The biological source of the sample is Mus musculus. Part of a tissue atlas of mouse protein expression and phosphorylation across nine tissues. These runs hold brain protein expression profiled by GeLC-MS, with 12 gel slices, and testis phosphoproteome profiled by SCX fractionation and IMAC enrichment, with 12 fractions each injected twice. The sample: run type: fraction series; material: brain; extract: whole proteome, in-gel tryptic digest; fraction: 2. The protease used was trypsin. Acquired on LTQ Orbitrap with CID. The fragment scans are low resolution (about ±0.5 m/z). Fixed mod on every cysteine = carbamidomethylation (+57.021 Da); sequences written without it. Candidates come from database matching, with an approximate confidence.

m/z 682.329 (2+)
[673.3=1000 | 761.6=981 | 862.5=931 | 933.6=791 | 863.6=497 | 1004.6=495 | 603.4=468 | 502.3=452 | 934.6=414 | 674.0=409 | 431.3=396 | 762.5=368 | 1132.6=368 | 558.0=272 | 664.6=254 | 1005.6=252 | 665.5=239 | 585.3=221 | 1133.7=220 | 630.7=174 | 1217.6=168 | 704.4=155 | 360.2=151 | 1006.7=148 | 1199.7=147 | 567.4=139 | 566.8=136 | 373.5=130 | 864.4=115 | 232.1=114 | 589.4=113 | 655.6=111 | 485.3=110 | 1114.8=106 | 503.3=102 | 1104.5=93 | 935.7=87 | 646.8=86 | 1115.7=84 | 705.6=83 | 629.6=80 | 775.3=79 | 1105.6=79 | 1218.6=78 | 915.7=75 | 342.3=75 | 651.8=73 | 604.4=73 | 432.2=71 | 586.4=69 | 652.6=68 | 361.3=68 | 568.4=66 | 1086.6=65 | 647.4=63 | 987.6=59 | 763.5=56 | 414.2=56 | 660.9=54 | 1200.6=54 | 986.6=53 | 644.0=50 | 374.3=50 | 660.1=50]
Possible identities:
1. ACQAATGDSELLK [high]
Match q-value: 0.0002
From protein: Tln2 protein (Tln2, B2RY15)
Ions assigned: 373.5 [y(3) +LLK] | 589.4 [y(5) +SE] | 704.4 [y(6) +D] | 761.6 [y(7) +G] | 862.5 [y(8) +T] | 933.6 [y(9) +A] | 1004.6 [y(10) +A] | 1132.6 [y(11) +Q] | 566.8 [y(11)^2+] | 232.1 [b(2) +AC] | 360.2 [b(3) +Q] | 431.3 [b(4) +A] | 502.3 [b(5) +A] | 603.4 [b(6) +T] | 775.3 [b(8) +GD] | 1104.5 [b(11) +SEL] | 1217.6 [b(12) +L] | 915.7 [y(9)-H2O] | 986.6 [y(10)-H2O] | 987.6 [y(10)-NH3] | 558.0 [y(11)-H2O^2+] | 342.3 [b(3)-H2O] | 414.2 [b(4)-NH3] | 485.3 [b(5)-NH3] | 585.3 [b(6)-H2O] | 1086.6 [b(11)-H2O] | 1199.7 [b(12)-H2O] | 673.3 [prec-H2O^2+] | 432.2 [b(4) isotope] | 503.3 [b(5) isotope] | 604.4 [b(6) isotope] | 705.6 [y(6) isotope] | 762.5 [y(7) isotope] | 863.6 [y(8) isotope] | 934.6 [y(9) isotope] | 1005.6 [y(10) isotope] | 1105.6 [b(11) isotope] | 1133.7 [y(11) isotope] | 1218.6 [b(12) isotope]